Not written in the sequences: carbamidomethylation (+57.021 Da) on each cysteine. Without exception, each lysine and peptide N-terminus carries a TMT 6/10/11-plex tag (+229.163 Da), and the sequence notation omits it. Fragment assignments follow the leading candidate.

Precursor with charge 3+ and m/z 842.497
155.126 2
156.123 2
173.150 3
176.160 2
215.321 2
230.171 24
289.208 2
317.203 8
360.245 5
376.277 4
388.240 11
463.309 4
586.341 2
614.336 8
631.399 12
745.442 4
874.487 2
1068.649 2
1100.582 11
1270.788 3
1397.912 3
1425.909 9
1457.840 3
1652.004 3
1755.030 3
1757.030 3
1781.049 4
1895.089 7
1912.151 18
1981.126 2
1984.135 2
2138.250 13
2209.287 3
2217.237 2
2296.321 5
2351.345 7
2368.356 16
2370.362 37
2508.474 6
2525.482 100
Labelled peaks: 376.277 y1; 463.309 y2; 631.399 y4; 745.442 y5; 874.487 y6; 1100.582 y8; 1457.840 y9; 1912.151 y11; 2138.250 y13; 2209.287 y14; 317.203 b1; 388.240 b2; 614.336 b4; 1068.649 b6; 1425.909 b7; 1652.004 b9; 1781.049 b10; 1895.089 b11; 289.208 a1; 360.245 a2; 586.341 a4; 1397.912 a7; 2525.482 prec; 230.171 whole tag
Best candidate: SAPEPKKPEENPASK, probability 99%
Modifications: only the fixed ones | Molecular formula: C101[13C]16H193N23[15N]4O33 | Calculated monoisotopic mass: 2524.4672 Da | Intensity explained: 73% | Bonds covered: 10 of 14 | Protein: Eukaryotic translation initiation factor 4B (EIF4B, P23588) | Location: 572-586 | Protein's organism: Homo sapiens | Observed mass: 2524.469 Da | Residues the ladder does not order: P3-E4, P5-K6, P8-E9, P12-A13

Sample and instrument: Source species: Homo sapiens. Experimental condition: strain: iPSC line with NKX2-1 GFP and SFTPC tdTomato reporters; material: iPSC-derived alveolar epithelial type 2 cells; genotype: doxycycline-inducible KRAS G12D in AAVS1; extract: whole proteome; tmt mix: doxycycline vs vehicle. The proteins underwent trypsin digestion. MS used: Q Exactive HF-X. Fragment m/z values are singly charged equivalents where a charge could be assigned, and as recorded otherwise.